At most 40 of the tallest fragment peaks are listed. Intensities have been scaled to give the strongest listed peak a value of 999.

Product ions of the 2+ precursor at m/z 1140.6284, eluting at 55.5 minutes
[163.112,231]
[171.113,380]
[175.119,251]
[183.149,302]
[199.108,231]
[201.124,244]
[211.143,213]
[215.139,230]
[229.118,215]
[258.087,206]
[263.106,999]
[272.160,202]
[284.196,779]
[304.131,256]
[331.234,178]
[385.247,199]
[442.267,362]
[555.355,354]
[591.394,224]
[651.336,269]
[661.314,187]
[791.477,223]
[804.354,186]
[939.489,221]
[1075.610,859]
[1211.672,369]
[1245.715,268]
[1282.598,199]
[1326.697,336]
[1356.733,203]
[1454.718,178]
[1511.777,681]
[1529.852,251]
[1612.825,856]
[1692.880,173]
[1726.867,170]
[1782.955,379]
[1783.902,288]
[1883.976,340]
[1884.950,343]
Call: VALITGITGQDGSYLAEFLLAK
Estimated probability: 99%
Next best: none in contention
Modified residues: none | Molecular formula: C105H170N24O32 | Precursor error: +0.4 ppm | Source protein: GDP-mannose 4,6 dehydratase (pdam_00004669, A0A3M6UCZ1) | Residues: 10-31 | Stretches of unproven order: V1-A2, T5-G6, G9-Q10, G12-L15, A16-E17, F18-L19, L20-K22
Interpreted peaks:
1612.83  y15
284.20  b3
1511.78  y14
171.11  b2
1211.67  y11
555.36  b6
1883.98  y18
1326.70  y12
201.12  y2-NH3
215.14  IT internal
591.39  y5
791.48  y7
272.16  ITG internal
385.25  LITG internal
331.23  y3

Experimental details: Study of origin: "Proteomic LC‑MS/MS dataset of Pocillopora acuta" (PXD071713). Species sampled: Pocillopora acuta. Recorded for this sample: material: whole larvae (pool of 10); time: stage 4 settler. The peptides come from proteins digested with trypsin. The instrument was Q Exactive HF, and the fragmentation method was HCD.